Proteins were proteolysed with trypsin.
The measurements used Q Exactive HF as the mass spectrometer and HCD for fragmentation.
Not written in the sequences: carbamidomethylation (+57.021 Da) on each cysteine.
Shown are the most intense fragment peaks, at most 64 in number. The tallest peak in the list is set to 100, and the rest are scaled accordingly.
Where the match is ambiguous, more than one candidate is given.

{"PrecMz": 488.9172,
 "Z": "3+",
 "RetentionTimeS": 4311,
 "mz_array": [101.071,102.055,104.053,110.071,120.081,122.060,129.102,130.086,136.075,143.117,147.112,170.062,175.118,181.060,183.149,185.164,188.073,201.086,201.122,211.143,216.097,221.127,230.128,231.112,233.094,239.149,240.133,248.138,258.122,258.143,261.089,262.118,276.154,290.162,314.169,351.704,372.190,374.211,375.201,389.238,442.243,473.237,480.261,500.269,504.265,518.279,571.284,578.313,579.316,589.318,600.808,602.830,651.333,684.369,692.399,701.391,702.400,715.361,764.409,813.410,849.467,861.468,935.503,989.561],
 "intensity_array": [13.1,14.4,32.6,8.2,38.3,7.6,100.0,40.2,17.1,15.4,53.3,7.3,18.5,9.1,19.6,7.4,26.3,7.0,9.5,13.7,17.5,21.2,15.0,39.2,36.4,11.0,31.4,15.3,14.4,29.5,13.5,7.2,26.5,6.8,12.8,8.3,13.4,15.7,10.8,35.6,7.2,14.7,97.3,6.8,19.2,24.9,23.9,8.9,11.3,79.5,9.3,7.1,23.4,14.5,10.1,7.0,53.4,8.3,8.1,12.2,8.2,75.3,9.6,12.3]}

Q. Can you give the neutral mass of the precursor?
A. 1463.730 Da, found by subtracting 1.00728 from the m/z and multiplying the difference by 3.

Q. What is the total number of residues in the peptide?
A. 12 residues in total.

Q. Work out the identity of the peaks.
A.
101.071	Imm-Q
102.055	Imm-E
104.053	Imm-M
120.081	Imm-F
129.102	y1-H2O
130.086	y1-NH3
147.112	y1
233.094	a2
258.143	y2-H2O
261.089	b2
276.154	y2
389.238	y3
473.237	internal ESQK
504.265	y4
602.830	y10 2+
651.333	y5
715.361	internal PIFDLE
764.409	y6
861.468	y7
989.561	y8

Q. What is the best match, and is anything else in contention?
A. MESQKPIFDLEK
Assignment confidence: 0.99
Further peaks fit a co-eluting peptide: QFLAELEK, 2+, precursor 489.27. Ions: y4 518.279, y5 589.318, y6 702.400, y7 849.467